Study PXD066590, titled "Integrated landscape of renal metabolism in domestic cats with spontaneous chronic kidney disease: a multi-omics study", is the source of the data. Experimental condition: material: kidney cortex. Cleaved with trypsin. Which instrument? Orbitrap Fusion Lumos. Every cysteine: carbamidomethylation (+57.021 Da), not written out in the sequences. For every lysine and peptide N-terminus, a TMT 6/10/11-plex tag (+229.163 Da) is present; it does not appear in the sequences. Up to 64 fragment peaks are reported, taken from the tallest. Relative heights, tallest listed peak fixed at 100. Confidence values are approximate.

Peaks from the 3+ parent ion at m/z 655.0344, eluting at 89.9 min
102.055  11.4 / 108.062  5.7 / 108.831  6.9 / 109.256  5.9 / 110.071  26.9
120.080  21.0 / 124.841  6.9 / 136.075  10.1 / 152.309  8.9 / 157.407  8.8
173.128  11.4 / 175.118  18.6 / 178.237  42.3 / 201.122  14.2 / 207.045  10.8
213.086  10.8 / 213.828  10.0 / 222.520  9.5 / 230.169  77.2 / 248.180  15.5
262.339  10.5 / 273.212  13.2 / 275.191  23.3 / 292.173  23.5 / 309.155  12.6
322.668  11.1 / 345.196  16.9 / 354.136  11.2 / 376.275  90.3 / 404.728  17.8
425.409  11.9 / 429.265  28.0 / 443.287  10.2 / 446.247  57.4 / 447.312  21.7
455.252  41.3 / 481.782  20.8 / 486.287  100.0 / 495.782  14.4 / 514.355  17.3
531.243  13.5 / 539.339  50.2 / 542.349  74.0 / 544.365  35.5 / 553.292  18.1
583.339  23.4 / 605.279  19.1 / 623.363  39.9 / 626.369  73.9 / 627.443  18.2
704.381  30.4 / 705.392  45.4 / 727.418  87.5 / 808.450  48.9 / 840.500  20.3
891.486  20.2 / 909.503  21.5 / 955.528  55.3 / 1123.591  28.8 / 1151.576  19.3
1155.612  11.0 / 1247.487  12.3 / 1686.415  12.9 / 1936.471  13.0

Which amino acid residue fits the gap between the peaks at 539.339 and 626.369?
Observed difference: 87.030. Matching residue: serine (S). Residue mass: 87.032.

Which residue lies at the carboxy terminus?
Lysine, i.e. K.

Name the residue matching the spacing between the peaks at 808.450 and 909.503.
Gap 101.053: threonine (T), residue mass 101.048.

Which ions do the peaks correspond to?
376.275 y1 +K; 539.339 y2 +Y; 626.369 y3 +S; 727.418 y4 +T; 840.500 y5 +I; 955.528 y6 +D; 429.265 b2 +AQ; 486.287 b3 +G; 583.339 b4 +P; 808.450 b6 +PQ; 909.503 b7 +T; 1123.591 b9 +VD; 891.486 b7-H2O; 273.212 a1; 173.128 int TV-CO; 201.122 int TV; 136.075 immonium Y; 230.169 intact tag

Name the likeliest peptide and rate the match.
AQGPPQTVDITSYK
Confidence in the match: confident

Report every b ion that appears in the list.
b2, b3, b4, b6, b7 and b9.

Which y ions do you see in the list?
y1, y2, y3, y4, y5 and y6.

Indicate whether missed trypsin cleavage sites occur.
None were missed.

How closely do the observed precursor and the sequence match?
The expected m/z is 655.0349, making the error -0.7 ppm.